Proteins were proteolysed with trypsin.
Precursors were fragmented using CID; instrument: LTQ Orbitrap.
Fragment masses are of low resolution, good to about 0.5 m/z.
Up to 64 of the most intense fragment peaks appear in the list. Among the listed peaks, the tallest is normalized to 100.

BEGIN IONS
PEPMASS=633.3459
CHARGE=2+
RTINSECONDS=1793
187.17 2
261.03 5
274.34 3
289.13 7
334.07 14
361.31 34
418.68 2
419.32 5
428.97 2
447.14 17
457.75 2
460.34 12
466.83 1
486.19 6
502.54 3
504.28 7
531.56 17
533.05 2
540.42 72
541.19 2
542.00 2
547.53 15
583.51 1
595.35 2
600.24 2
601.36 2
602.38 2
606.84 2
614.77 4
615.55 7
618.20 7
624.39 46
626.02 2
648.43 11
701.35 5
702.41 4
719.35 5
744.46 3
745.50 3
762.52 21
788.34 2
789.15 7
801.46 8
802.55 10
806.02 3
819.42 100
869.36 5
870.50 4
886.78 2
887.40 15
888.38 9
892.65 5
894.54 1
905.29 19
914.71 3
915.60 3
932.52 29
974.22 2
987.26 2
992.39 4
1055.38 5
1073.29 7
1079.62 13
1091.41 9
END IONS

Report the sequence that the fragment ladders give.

The precursor's neutral mass is 1264.677 Da, given m/z 633.3459 and charge 2+.

For the y series, read from the C-terminus and start from water plus a proton (19.018):
y2 274.34: +255.32 = a mass that would fit R + V
y3 361.31: +86.97 = S
y4 460.34: +99.03 = V
y5 547.53: +87.19 = S
y6 648.43: +100.90 = T
y7 762.52: +114.09 = N
y8 819.42: +56.90 = G
y9 932.52: +113.10 = L/I
y10 1079.62: +147.10 = F
From the end of the y ladder to the whole peptide (MH+): 186.06 = a mass that would fit W, or A + D, or E + G, or S + V

With a proton (1.007) as the starting point, the b ladder from the N-terminus reads:
b ion 187.17: +186.16 = a mass that would fit W, or A + D, or E + G, or S + V
b ion 334.07: +146.90 = F
b ion 447.14: +113.07 = L/I
b ion 504.28: +57.14 = G
b ion 618.20: +113.92 = N
b ion 719.35: +101.15 = T
b ion 905.29: +185.94 = a mass that would fit W, or A + D, or E + G, or S + V
b ion 992.39: +87.10 = S
b ion 1091.41: +99.02 = V
From the end of the b ladder to the whole peptide (MH+, less water): 156.26 = R

So far the sequence reads <gap 186.16>FLGNTSVSVR, with masses in place of the unread parts. Leu and Ile weigh the same, so both are written L.

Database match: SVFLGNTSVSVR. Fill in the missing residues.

186.16 = SV (calculated 186.100)
Its calculated mass is 1264.678 Da, and the precursor gives 1264.677.

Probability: 0.99
Interpreted peaks: 274.34 y2; 361.31 y3; 460.34 y4; 547.53 y5; 648.43 y6; 762.52 y7; 819.42 y8; 932.52 y9; 1079.62 y10; 540.42 y10(2+); 187.17 b2; 334.07 b3; 447.14 b4; 504.28 b5; 618.20 b6; 719.35 b7; 905.29 b9; 992.39 b10; 1091.41 b11; 744.46 y7-H2O; 801.46 y8-H2O; 802.55 y8-NH3; 531.56 y10-H2O(2+); 486.19 b5-H2O; 601.36 b6-NH3; 701.35 b7-H2O; 887.40 b9-H2O; 419.32 a4; 624.39 precursor-H2O(2+); 888.38 b9-H2O isotope